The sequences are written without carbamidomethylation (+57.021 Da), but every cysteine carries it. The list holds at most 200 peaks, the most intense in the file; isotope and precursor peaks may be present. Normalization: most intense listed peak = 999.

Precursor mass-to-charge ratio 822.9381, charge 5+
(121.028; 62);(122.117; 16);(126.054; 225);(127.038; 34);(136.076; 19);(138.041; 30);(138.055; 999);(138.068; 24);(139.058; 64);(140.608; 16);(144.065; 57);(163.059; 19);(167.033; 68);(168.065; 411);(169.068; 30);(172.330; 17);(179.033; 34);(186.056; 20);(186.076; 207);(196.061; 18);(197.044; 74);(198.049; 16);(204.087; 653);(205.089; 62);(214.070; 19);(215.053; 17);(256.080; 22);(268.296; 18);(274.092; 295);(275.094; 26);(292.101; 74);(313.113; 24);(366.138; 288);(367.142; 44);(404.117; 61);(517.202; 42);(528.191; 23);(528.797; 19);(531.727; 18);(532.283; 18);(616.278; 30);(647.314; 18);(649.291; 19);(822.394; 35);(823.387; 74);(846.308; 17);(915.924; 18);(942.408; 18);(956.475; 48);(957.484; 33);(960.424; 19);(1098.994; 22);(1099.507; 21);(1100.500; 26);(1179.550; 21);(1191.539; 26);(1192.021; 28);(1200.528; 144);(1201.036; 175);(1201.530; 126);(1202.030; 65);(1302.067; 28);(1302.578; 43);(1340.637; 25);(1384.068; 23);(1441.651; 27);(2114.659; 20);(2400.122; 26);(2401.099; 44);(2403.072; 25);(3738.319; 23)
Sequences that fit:
- DQCIVDDITYNVN[+1913.6770]DTFHK (confidence 90%)
Chemical formula: C167H260N30O87S | Precursor mass error: -0.5 ppm | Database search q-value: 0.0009 | Protein's organism: Homo sapiens | Order not fixed by the main ion series: D1-C3, D6-N13, T15-K18
Fragment assignments: 136.076 imm(Y); 138.055 HexNAc fragment oxonium; 139.058 HexNAc fragment oxonium isotope; 144.065 HexNAc fragment oxonium; 168.065 HexNAc-2H2O oxonium; 169.068 HexNAc-2H2O oxonium isotope; 186.076 HexNAc-H2O oxonium; 204.087 HexNAc oxonium; 205.089 HexNAc oxonium isotope; 274.092 NeuAc-H2O oxonium; 275.094 NeuAc-H2O oxonium isotope; 292.101 NeuAc oxonium; 366.138 HexHexNAc oxonium; 367.142 HexHexNAc oxonium isotope; 404.117 b3; 517.202 b4; 528.191 Hex2HexNAc oxonium; 532.283 y4; 616.278 b5; 647.314 y5; 956.475 y8-H2O; 957.484 y8-H2O isotope; 1098.994 Y0 2+; 1200.528 Y1 2+; 1201.036 Y1 2+ isotope; 1201.530 Y1 2+ 2nd isotope; 1202.030 Y1 2+ 3rd isotope; 1302.067 Y2 2+; 1302.578 Y2 2+ isotope

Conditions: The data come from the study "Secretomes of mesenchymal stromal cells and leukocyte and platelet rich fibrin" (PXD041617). The specimen is from Homo sapiens. The digest was prepared with trypsin. Note that the data were acquired on LTQ Orbitrap Elite with HCD fragmentation.